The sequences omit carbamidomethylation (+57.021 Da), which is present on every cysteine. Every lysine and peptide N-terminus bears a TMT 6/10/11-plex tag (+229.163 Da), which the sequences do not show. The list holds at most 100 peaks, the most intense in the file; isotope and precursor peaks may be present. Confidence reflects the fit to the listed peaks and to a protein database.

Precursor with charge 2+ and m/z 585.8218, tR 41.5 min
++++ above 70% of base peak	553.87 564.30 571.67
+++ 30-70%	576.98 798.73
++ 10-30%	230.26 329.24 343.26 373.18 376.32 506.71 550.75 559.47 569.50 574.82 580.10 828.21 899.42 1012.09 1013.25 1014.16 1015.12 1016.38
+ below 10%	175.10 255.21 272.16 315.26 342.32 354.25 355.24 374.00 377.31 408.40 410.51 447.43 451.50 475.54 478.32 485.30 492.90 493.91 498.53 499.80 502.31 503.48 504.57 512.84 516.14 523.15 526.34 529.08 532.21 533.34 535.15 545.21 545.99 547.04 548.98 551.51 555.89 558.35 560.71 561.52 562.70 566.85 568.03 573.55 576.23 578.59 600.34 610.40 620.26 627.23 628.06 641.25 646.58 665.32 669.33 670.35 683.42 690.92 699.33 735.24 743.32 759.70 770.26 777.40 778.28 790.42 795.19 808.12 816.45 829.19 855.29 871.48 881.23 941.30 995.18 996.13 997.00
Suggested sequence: LYYETPR, 95%
Modified residues: only the fixed ones | Elemental formula: C52[13C]4H84N11[15N]O15 | Calculated monoisotopic mass: 1169.6284 Da | Bonds covered: 6 of 6 | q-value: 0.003 | Source protein: Zinc finger TRAF-type-containing protein 1 (ZFTRAF1, P0DTL6) | Location: 290-296 | Species: Homo sapiens | Observed mass: 1169.629 Da | Order not fixed by the main ion series: none
Peak annotations: 175.10: y1; 255.21: y2-NH3; 272.16: y2; 315.26: a1; 343.26: b1; 373.18: y3; 374.00: y3 iso1; 478.32: a2; 502.31: y4; 576.98: parent-H2O++; 665.32: y5; 669.33: b3; 670.35: b3 iso1; 828.21: y6; 829.19: y6 iso1; 871.48: a5; 899.42: b5

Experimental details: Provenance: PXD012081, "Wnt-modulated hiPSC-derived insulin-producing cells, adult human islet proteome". The sample comes from Homo sapiens. Recorded for this sample: run type: fraction series; material: hiPSC-derived pancreatic endocrine cells and adult pancreatic islets (mixed in TMT pool); extract: basic pH reversed-phase peptide fraction. The protein sample was treated with trypsin for digestion. Mass spectrometer: Orbitrap Fusion. Fragmentation method: CID. Low-resolution MS/MS; allow 0.5 m/z on fragment masses.